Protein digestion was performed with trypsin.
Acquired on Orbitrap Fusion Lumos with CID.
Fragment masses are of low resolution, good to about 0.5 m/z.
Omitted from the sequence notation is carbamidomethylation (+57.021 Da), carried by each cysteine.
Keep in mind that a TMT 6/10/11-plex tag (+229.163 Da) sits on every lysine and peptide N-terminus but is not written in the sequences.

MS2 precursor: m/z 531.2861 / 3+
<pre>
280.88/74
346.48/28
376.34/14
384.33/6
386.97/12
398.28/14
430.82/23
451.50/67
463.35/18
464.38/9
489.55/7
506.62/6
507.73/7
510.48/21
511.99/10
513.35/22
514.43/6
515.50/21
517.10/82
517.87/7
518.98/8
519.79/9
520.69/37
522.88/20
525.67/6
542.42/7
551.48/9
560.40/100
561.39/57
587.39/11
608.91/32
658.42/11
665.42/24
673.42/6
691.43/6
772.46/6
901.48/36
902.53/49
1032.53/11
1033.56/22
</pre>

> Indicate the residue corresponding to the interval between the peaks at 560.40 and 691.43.
Measured gap 131.03 versus residue mass 131.04: a match to methionine (M).

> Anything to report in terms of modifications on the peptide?
No reportable modification.

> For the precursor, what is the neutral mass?
The expression (m/z − 1.00728) × 3 evaluates to 1590.836 Da.

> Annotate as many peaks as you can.
280.88 y3++, 346.48 y4++, 376.34 y1+, 386.97 b5++, 398.28 b2-NH3+, 451.50 b6++, 463.35 y2+, 507.73 b7-H2O++, 517.10 b7++, 542.42 y3-H2O+, 560.40 y3+, 608.91 b9++, 691.43 y4+, 772.46 b5+, 901.48 b6+, 902.53 y6-NH3+, 1032.53 b7+

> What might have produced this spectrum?
GQEEVEMPSK
Confidence: secure, 99%
Next best: n/a

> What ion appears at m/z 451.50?
m/z 451.50 = b6++; the first 6 residues (GQEEVE), charge 2+.

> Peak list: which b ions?
b5, b6, b7 and b9.

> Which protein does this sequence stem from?
Protein RRP5 homolog (PDCD11, Q14690), residues 1446 to 1455.